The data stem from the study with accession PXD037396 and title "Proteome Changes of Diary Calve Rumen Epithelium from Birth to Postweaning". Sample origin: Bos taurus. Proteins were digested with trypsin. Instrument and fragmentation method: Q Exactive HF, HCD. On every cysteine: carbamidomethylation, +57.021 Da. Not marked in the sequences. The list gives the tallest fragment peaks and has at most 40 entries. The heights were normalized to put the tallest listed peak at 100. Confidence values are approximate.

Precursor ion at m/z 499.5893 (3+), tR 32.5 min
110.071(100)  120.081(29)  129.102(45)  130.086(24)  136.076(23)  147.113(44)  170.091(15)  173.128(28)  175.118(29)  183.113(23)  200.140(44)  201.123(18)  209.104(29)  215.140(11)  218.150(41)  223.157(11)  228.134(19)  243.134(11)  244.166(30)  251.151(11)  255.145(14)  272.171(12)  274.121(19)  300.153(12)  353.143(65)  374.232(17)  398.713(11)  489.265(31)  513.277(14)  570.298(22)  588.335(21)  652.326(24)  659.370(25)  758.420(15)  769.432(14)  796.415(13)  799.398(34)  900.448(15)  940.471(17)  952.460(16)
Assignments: y_1 (175.118), y_2 (272.171), y_5 (513.277), y_6 (570.298), y_10 (952.460), b_9 (796.415), y_2-NH3 (255.145)
Candidate peptides:
  STGISVPGPMGPSGPR (prob. 90%)
Chemical formula: C63H105N19O21S; Monoisotopic mass: 1495.7453 Da; Share of listed intensity explained: 12%; Backbone bonds with an ion: 6 of 15; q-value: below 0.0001; Residues whose order the peaks leave open: S1-V6, P7-P9, P12-G14